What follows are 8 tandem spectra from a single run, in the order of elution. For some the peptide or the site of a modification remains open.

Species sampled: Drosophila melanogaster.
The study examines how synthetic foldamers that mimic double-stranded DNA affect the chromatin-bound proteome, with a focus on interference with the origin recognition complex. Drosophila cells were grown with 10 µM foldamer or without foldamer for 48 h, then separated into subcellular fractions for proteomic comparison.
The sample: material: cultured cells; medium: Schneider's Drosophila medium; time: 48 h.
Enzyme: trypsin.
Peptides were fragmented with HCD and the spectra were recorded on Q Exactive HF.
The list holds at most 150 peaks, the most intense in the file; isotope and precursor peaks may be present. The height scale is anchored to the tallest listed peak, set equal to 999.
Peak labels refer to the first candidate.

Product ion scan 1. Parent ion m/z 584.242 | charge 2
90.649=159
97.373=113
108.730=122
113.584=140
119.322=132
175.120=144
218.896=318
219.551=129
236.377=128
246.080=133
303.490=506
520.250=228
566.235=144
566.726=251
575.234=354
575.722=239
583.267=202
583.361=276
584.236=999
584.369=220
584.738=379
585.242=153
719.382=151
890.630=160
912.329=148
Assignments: no assignments
Assignment: unassigned
Measured neutral mass: 1166.469 Da

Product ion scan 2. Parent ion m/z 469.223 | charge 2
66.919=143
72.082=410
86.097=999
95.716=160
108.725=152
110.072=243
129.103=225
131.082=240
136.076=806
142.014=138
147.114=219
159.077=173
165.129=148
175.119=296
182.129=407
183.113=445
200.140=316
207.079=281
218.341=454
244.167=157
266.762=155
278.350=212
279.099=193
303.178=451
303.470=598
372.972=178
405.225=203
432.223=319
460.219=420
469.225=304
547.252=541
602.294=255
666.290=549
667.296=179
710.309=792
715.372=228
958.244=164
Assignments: 175.119 = y1 +R, 303.178 = y2 +Q, 432.223 = y3 +E, 547.252 = y4 +D, 710.309 = y5 +Y, 200.140 = a2, 460.219 = prec-H2O++, 469.225 = prec++, 72.082 = immonium V, 136.076 = immonium Y
Assignment: QVYDEQR
P(correct): 90%
Protein: tRNA (cytidine(32)-2'-O)-methyltransferase (Trm7-32, Q9VEP1) | Measured neutral mass: 936.431 Da

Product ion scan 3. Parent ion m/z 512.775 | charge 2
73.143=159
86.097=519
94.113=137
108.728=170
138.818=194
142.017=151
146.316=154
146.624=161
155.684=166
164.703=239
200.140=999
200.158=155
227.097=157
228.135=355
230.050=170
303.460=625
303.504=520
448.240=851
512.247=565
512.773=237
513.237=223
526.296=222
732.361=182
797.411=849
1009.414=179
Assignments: 526.296 = y4, 797.411 = y7 +AAE, 228.135 = b2 +NI, 732.361 = b7-NH3, 200.140 = a2, 512.773 = prec++, 86.097 = immonium L/I
Assignment: NIAAEIHEK
P(correct): 25%
Measured neutral mass: 1023.535 Da

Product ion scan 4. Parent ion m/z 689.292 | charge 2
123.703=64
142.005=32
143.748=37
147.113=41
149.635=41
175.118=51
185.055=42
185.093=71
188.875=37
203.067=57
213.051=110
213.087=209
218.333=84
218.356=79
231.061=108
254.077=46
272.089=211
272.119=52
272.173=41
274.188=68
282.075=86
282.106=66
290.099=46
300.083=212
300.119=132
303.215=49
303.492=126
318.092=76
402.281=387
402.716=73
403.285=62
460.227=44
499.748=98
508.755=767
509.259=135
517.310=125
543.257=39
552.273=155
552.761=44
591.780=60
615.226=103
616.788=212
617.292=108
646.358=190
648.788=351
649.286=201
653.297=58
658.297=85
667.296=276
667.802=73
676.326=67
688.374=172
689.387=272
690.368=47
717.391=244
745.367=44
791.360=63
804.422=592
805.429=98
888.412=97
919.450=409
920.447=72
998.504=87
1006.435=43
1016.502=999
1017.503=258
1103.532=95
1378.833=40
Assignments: no assignments
Assignment: none found
Measured neutral mass: 1376.569 Da

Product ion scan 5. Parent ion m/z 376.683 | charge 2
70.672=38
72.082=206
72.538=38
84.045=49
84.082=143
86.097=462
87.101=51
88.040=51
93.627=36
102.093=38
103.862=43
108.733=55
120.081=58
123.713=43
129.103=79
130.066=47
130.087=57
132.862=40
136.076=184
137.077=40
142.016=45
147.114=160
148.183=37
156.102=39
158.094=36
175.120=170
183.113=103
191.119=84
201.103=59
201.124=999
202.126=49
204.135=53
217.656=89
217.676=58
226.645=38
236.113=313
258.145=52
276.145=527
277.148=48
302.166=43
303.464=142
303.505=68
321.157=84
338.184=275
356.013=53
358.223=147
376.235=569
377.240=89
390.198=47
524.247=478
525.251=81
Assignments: 147.114 = y1 +K, 204.135 = y2 +G, 390.198 = y4 +GE, 129.103 = y1-H2O, 130.087 = y1-NH3, 84.045 = immonium E-H2O, 84.082 = immonium K-NH3, 120.081 = immonium F
Assignment: SQFGEGK
P(correct): 55%
Measured neutral mass: 751.351 Da

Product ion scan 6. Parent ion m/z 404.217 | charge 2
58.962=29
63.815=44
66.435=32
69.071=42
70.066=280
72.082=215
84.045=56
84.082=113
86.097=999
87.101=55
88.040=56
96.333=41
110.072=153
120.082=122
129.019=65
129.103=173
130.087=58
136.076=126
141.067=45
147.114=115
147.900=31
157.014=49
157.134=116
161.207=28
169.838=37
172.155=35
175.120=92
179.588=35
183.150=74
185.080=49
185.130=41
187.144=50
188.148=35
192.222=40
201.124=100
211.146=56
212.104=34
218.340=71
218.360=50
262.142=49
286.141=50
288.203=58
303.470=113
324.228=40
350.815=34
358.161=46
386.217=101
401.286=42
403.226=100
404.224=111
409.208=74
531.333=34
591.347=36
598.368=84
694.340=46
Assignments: 147.114 = y1 +K, 262.142 = y2 +D, 409.208 = y3 +F, 694.340 = y6 +ADV, 185.130 = b2 +IA, 129.103 = y1-H2O, 130.087 = y1-NH3, 157.134 = a2, 286.141 = int. ADV, 72.082 = immonium V, 84.082 = immonium K-NH3, 86.097 = immonium L/I, 88.040 = immonium D, 120.082 = immonium F, 87.101 = immonium L/I iso1
Assignment: IADVFDK
P(correct): 80%
Measured neutral mass: 806.419 Da

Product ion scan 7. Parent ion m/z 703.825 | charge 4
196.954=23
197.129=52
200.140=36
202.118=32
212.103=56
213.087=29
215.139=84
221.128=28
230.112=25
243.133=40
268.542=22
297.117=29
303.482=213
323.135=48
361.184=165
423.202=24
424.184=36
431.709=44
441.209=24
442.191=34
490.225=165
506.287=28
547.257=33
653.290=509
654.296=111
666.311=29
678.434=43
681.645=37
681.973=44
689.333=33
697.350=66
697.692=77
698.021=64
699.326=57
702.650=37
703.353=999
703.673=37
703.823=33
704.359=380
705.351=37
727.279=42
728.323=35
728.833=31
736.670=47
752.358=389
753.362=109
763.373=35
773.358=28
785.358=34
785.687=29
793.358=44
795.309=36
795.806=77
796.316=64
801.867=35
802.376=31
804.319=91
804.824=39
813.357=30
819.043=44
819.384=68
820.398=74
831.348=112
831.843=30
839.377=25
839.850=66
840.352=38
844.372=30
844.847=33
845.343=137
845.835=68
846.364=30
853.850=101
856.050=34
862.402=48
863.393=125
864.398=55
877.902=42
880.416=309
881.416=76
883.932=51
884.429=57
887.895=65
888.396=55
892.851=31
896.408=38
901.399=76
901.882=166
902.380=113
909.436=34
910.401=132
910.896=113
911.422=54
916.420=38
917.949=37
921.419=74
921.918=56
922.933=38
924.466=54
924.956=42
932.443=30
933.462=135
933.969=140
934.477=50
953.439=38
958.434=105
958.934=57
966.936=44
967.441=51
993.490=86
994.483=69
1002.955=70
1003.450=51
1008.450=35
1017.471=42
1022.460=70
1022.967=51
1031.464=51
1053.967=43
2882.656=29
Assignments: no assignments
Assignment: none found
Measured neutral mass: 2811.271 Da

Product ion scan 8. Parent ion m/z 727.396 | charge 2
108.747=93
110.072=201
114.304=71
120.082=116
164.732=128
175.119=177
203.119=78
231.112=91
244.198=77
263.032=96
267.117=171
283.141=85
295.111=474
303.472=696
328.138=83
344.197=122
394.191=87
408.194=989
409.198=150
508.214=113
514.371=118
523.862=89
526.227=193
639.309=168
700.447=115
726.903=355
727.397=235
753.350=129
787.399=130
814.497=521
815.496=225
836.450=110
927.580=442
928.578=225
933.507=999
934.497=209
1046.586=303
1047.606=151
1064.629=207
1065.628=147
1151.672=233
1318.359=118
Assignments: 836.450 = y7, 933.507 = y8 +P, 1046.586 = y9 +L, 295.111 = b2 +M(+15.99)F, 408.194 = b3 +L, 231.112 = b2-CH4SO, 344.197 = b3-CH4SO, 267.117 = a2, 120.082 = immonium F, 409.198 = b3 iso1
Assignment: M(+15.99)FLLPAYVDQIK
P(correct): 55%
Measured neutral mass: 1452.777 Da